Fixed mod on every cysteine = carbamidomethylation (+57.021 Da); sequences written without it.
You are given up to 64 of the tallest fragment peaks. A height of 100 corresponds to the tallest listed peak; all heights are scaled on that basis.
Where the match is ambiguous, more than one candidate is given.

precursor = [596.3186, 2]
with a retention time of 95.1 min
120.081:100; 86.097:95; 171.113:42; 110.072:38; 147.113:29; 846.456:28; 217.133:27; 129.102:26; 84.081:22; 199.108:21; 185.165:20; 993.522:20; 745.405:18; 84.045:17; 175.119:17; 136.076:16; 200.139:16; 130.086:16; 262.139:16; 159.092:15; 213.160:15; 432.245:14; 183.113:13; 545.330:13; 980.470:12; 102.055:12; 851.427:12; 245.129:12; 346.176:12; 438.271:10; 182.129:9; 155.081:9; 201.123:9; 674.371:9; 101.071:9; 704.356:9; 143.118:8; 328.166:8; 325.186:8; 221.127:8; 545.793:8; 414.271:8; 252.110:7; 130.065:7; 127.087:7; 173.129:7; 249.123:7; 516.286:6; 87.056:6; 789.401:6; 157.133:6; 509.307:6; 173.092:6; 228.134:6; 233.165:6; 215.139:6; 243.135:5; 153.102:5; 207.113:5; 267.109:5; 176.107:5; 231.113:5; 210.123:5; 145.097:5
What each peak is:
147.113  y1 +K
262.139  y2 +D
432.245  y4 +GL
545.330  y5 +L
674.371  y6 +E
745.405  y7 +A
846.456  y8 +T
993.522  y9 +F
545.793  y10(2+) +P
199.108  b2 +TP
346.176  b3 +F
129.102  y1-18
130.086  y1-17
328.166  b3-18
171.113  a2
145.097  internal TA-28
155.081  internal TA-18
173.092  internal TA
215.139  internal EL-28
217.133  internal PF-28
221.127  internal FT-28
231.113  internal FT-18
243.135  internal EL
245.129  internal PF
249.123  internal FT
84.045  imm. E-18
84.081  imm. K-17
86.097  imm. L/I
102.055  imm. E
120.081  imm. F
Proposed peptides:
* TPFTAELGLDK, 99%
Formula: C54H86N12O18; Theoretical neutral mass: 1190.6183 Da; Matched intensity: 64%; Cleavages seen: 9 of 10; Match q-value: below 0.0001; Source protein: Leghemoglobin reductase (LOC547523, O81413); Taxon: Glycine max

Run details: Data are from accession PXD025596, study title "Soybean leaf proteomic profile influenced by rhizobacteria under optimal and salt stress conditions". The sample comes from Glycine max. Experimental condition: material: leaf; setting: growth chamber, vermiculite; time: 28 days after planting. Proteins were cut into peptides with trypsin. Acquisition was done on Q Exactive HF.